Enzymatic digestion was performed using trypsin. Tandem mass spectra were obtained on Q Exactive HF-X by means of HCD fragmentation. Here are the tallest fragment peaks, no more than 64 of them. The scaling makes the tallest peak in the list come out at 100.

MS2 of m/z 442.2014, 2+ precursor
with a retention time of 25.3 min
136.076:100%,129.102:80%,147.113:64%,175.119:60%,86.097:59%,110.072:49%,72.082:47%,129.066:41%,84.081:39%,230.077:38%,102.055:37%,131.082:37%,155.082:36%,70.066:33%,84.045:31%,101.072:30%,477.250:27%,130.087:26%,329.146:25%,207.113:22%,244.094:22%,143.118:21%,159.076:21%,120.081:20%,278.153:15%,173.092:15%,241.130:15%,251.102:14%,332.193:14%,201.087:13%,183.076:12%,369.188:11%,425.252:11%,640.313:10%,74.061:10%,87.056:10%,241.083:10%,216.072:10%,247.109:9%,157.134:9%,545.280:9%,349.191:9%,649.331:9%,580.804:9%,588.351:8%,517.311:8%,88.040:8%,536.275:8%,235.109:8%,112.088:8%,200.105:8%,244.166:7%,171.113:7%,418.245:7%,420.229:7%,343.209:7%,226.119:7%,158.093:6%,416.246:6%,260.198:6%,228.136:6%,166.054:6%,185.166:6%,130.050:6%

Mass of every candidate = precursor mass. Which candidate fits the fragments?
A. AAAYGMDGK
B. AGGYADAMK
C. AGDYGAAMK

C - AGDYGAAMK. Matches among the b and y ions: 1 for A, 4 for B and 8 for C.

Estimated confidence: 0.99
Identified fragments:
mz,ion
147.113,y1
278.153,y2
349.191,y3
420.229,y4
477.250,y5
640.313,y6
129.066,b2
244.094,b3
129.102,y1-H2O
130.087,y1-NH3
101.072,a2
200.105,int GAA
84.081,immonium K-NH3
88.040,immonium D
136.076,immonium Y